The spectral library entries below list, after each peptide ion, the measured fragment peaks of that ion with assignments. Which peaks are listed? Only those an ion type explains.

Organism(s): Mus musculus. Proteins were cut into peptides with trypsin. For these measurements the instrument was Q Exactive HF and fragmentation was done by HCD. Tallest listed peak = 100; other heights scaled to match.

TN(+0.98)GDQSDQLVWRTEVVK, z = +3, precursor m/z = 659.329
-----
730.397 <100%> y(12)²⁺
147.113 <93%> y(1)
880.451 <56%> y(15)²⁺
129.102 <50%> y(1)-H2O
785.916 <50%> y(13)-NH3²⁺
130.086 <48%> y(1)-NH3
937.968 <46%> y(16)²⁺
246.181 <39%> y(2)
794.429 <35%> y(13)²⁺
217.082 <34%> b(2)
629.372 <30%> y(10)²⁺
686.880 <28%> y(11)²⁺
917.522 <28%> y(7)
851.944 <25%> y(14)²⁺
199.072 <24%> b(2)-H2O
173.055 <23%> int N(+0.98)G
1016.589 <22%> y(8)
389.131 <22%> b(4)
288.081 <20%> int N(+0.98)GD
159.092 <20%> imm W
371.119 <20%> b(4)-H2O
101.071 <18%> imm Q
244.094 <16%> int DQ
508.796 <16%> y(8)²⁺
565.339 <16%> y(9)²⁺
1129.672 <14%> y(9)
620.856 <13%> y(10)-NH3²⁺
573.276 <13%> int WRTE
345.249 <12%> y(3)
274.104 <12%> b(3)
459.265 <11%> y(7)²⁺
816.369 <11%> b(14)²⁺
-----
Estimated probability: 0.99

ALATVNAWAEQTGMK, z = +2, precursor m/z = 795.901
-----
1135.519 <100%> y(10)
950.438 <87%> y(8)
185.128 <76%> b(2)
764.360 <72%> y(7)
157.133 <51%> a(2)
147.113 <50%> y(1)
339.202 <48%> b(4)-H2O
1021.478 <44%> y(9)
129.102 <35%> y(1)-H2O
693.319 <33%> y(6)
1234.587 <30%> y(11)
436.220 <27%> y(4)
256.164 <26%> b(3)
438.273 <25%> b(5)-H2O
1335.642 <23%> y(12)
357.213 <22%> b(4)
130.086 <20%> y(1)-NH3
335.174 <16%> y(3)
564.284 <16%> y(5)
-----
Estimated probability: 0.99

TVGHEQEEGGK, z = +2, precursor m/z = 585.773
-----
173.129 <100%> a(2)
485.715 <96%> y(9)²⁺
970.421 <68%> y(9)
457.203 <42%> y(8)²⁺
776.342 <41%> y(7)
261.156 <30%> y(3)
129.102 <29%> y(1)-H2O
110.072 <27%> imm H
535.248 <21%> y(10)²⁺
147.113 <19%> y(1)
201.123 <18%> b(2)
576.766 <14%> p-H2O²⁺
647.301 <13%> y(6)
195.089 <12%> int GH
390.197 <12%> y(4)
130.086 <11%> y(1)-NH3
913.400 <11%> y(8)
367.208 <10%> a(4)
204.135 <10%> y(2)
101.071 <10%> imm Q
395.205 <9%> b(4)
519.242 <9%> y(5)
758.336 <8%> y(7)-H2O
524.250 <8%> b(5)
167.093 <8%> int GH-CO
781.349 <8%> b(7)
630.276 <7%> y(6)-NH3
476.709 <7%> y(9)-H2O²⁺
324.130 <6%> int GHE
1024.433 <5%> b(10)
372.187 <5%> y(4)-H2O
102.055 <5%> imm E
-----
Estimated probability: 0.99

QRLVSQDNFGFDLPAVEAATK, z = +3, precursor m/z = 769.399
-----
786.434 <100%> y(8)
120.081 <62%> imm F
393.721 <31%> y(8)²⁺
1014.544 <27%> y(10)
497.319 <25%> b(4)
941.477 <23%> b(8)
1218.631 <23%> y(12)
827.433 <17%> b(7)
899.522 <14%> y(9)
1145.572 <12%> b(10)
544.776 <12%> b(9)²⁺
519.277 <11%> y(5)
390.235 <11%> y(4)
147.113 <11%> y(1)
129.103 <10%> y(1)-H2O
1407.655 <10%> b(12)
689.384 <10%> y(7)
320.124 <9%> int GFD
695.827 <9%> b(12)-NH3²⁺
618.345 <9%> y(6)
924.452 <8%> b(8)-NH3
169.097 <8%> int PA
539.279 <8%> int PAVEAA
712.410 <8%> b(6)
1161.615 <7%> y(11)
695.328 <7%> b(12)-H2O²⁺
480.295 <7%> b(4)-NH3
536.267 <6%> b(9)-NH3²⁺
471.243 <6%> b(8)²⁺
704.336 <6%> b(12)²⁺
205.098 <6%> int FG
130.086 <6%> y(1)-NH3
468.245 <6%> int PAVEA
143.118 <6%> int AV-CO
397.209 <6%> int DLPA
467.193 <6%> int FGFD
171.113 <6%> int AV
216.098 <6%> int SQ
268.165 <5%> int PAV
564.776 <5%> b(10)-NH3²⁺
584.351 <5%> b(5)
1128.542 <5%> b(10)-NH3
101.071 <5%> a(1)
230.078 <5%> int DN
285.167 <5%> b(2)
1088.548 <5%> b(9)
319.198 <5%> y(3)
573.293 <4%> b(10)²⁺
-----
Estimated probability: 0.99